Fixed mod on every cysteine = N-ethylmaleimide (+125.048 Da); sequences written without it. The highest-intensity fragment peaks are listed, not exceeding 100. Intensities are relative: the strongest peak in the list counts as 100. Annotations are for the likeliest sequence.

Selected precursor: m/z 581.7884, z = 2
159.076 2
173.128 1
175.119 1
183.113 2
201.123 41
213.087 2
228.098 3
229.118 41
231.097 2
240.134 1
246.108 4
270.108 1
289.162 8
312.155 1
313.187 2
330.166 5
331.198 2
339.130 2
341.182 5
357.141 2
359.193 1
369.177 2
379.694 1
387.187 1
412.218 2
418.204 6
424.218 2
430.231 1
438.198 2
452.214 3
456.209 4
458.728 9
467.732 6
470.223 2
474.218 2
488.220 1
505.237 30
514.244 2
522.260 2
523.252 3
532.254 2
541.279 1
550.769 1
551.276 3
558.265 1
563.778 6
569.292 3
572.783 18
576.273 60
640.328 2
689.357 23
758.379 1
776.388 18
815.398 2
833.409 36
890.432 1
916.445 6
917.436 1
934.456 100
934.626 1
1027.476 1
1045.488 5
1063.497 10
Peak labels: 175.12 -> y1; 289.16 -> y3; 418.20 -> y4; 505.24 -> y5; 576.27 -> y6; 689.36 -> y7; 776.39 -> y8; 833.41 -> y9; 934.46 -> y10; 467.73 -> y10^2; 1063.50 -> y11; 532.25 -> y11^2; 229.12 -> b2; 330.17 -> b3; 387.19 -> b4; 474.22 -> b5; 558.27 -> y6-H2O; 758.38 -> y8-H2O; 379.69 -> y8-H2O^2; 815.40 -> y9-H2O; 916.45 -> y10-H2O; 917.44 -> y10-NH3; 458.73 -> y10-H2O^2; 1045.49 -> y11-H2O; 523.25 -> y11-H2O^2; 312.16 -> b3-H2O; 369.18 -> b4-H2O; 456.21 -> b5-H2O; 569.29 -> b6-H2O; 640.33 -> b7-H2O; 201.12 -> a2; 359.19 -> a4; 572.78 -> p-H2O^2; 159.08 -> internal TG; 213.09 -> internal ET-H2O; 228.10 -> internal TGS-H2O; 231.10 -> internal ET; 246.11 -> internal TGS
Candidate: VETGSIASEGGR
Confidence: almost certain
Mods: none; Chemical formula: C46H79N15O20; Calculated mass: 1161.5626 Da; Bonds covered: 10 of 11; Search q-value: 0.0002; Stretches of unproven order: none

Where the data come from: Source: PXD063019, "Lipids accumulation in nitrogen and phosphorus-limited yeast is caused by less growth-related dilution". The study covers Yarrowia lipolytica and Rhodotorula toruloides. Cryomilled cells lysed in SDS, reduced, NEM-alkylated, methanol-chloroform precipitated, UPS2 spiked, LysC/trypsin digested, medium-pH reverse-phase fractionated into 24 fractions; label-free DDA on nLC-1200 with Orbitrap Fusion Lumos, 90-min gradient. Sample conditions: strain: IFO0880; material: cells; method: label-free data-dependent acquisition, Orbitrap Fusion Lumos. The proteins underwent trypsin digestion. Method used for fragmentation: HCD.